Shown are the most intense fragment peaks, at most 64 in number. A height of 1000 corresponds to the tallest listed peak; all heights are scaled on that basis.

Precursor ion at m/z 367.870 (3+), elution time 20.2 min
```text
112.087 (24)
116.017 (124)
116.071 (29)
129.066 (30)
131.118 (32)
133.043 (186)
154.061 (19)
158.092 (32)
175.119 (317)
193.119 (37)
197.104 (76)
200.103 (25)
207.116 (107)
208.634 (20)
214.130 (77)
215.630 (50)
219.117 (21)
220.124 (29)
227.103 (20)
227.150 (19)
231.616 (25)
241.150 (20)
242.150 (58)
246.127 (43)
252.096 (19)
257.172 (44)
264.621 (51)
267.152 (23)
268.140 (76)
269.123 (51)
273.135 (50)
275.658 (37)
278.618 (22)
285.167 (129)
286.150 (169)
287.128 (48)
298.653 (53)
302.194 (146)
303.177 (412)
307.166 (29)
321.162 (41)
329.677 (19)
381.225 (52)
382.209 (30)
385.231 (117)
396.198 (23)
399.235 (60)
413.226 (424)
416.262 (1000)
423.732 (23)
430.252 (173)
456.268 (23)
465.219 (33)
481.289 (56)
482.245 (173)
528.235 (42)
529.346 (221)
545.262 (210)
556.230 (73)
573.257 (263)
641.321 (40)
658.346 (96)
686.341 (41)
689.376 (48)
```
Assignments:
175.119 y1 +R
303.177 y2 +Q
416.262 y3 +L
208.634 y3^2+
529.346 y4 +L
689.376 y5 +C[+57.0215]
214.130 b2 +GR
285.167 b3 +A
413.226 b4 +Q
207.116 b4^2+
573.257 b5 +C[+57.0215]
686.341 b6 +L
158.092 y1-NH3
286.150 y2-NH3
399.235 y3-NH3
197.104 b2-NH3
268.140 b3-NH3
396.198 b4-NH3
556.230 b5-NH3
278.618 b5-NH3^2+
257.172 a3
385.231 a4
545.262 a5
658.346 a6
200.103 internal AQ
242.150 internal LQ
112.087 Imm-R-NH3
133.043 Imm-C(cam)
Top hit: GRAQC[+57.0215]LLQR [99%]
Mods: carbamidomethylation on C5
Chemical formula: C44H80N18O13S
Calculated mass: 1100.5873 Da
Residues whose order the peaks leave open: G1-R2

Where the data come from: Sample conditions: run type: standard. Fragmentation was done with HCD. Source: synthetic peptides.